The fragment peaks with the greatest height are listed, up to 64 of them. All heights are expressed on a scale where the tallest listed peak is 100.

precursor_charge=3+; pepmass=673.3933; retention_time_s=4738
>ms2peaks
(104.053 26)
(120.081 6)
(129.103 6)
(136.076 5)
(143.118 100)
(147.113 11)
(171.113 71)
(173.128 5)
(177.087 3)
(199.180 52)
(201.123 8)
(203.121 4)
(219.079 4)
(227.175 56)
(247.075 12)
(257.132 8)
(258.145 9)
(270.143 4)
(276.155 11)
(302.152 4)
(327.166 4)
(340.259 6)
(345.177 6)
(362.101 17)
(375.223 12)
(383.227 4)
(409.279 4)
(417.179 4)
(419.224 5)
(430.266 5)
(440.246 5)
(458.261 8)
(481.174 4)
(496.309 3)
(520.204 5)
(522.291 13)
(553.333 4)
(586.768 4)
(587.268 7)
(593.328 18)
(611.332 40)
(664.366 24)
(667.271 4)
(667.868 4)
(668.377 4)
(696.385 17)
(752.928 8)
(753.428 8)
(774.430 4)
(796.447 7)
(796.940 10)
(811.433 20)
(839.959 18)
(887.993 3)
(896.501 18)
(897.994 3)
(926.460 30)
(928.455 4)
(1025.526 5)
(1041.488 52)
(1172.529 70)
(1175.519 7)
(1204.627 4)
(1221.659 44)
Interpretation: LLLSSLGIPVNHLIEGSQK
Conf.: 99%
Monoisotopic mass: 2017.1572 Da
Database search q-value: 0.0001
Taxon: Homo sapiens
Fragment assignments: 129.103 -> y1-18 | 147.113 -> y1 | 199.180 -> a2 | 227.175 -> b2 | 258.145 -> y2-17 | 340.259 -> b3 | 345.177 -> y3-17 | 409.279 -> b4-18 | 419.224 -> y4 | 496.309 -> b5-18 | 611.332 -> y11^2+ | 667.868 -> y12^2+ | 696.385 -> y13^2+ | 752.928 -> y14^2+ | 753.428 -> y14^2+ M+1 | 774.430 -> y7 | 796.447 -> y15^2+ | 839.959 -> y16^2+ | 887.993 -> y17-17^2+ | 896.501 -> y17^2+ | 1204.627 -> y11-17 | 1221.659 -> y11
Likely co-fragmented peptide: AVMDDFAAFVEK [z=2] - 171.113 -> b2 | 276.155 -> y2 | 302.152 -> b3 | 375.223 -> y3 | 417.179 -> b4 | 522.291 -> y4 | 593.328 -> y5 | 664.366 -> y6 | 811.433 -> y7 | 926.460 -> y8 | 1041.488 -> y9 | 1172.529 -> y10

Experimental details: Species of origin: Homo sapiens. Conditions of this sample: material: tracheal aspirate; clinical group: intubated premature infant with lung injury. Digestion was done with trypsin. Measured on Q Exactive (HCD).